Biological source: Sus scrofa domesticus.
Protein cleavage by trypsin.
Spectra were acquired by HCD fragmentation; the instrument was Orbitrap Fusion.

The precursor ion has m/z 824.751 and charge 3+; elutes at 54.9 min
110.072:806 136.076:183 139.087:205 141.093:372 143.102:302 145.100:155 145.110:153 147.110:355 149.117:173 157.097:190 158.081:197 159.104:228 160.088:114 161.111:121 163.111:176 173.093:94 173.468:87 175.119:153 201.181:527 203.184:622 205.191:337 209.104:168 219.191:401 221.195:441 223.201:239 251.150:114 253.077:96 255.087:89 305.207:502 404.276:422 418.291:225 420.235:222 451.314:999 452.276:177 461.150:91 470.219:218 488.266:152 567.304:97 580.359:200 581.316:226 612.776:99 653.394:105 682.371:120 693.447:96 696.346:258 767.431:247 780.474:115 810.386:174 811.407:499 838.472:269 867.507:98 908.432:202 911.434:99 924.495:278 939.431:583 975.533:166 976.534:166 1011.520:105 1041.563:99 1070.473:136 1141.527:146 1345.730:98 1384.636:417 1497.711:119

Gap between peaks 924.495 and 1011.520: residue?
The residue matching the gap of 87.025 is serine (S), residue mass 87.032.

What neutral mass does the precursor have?
2471.231 Da, found by subtracting 1.00728 from the m/z and multiplying the difference by 3.

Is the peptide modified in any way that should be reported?
Yes, list an iTRAQ 8-plex tag on the N-terminus, oxidation on W14 and an iTRAQ 8-plex tag on K15.

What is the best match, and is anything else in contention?
[iTRAQ8plex]-FETEISEEDIHANW[Oxidation]K[iTRAQ8plex] (90%)

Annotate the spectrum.
451.314 (y1) | 110.072 (immonium H) | 811.407 (b4) | 1384.636 (b9) | 924.495 (b5) | 838.472 (y4) | 767.431 (y3) | 581.316 (b2) | 452.276 (b1) | 976.534 (y5 isotope) | 975.533 (y5) | 488.266 (y5++) | 682.371 (b3) | 1497.711 (b10) | 653.394 (y2) | 1011.520 (b6) | 461.150 (internal SEED)

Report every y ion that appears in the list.
y1, y2, y3, y4 and y5.

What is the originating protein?
Titin (A0A480SN35), residues 6901 to 6915 (other genes whose proteins hold it: 18).

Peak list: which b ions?
b1, b2, b3, b4, b5, b6, b9 and b10.

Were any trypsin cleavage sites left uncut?
There are none.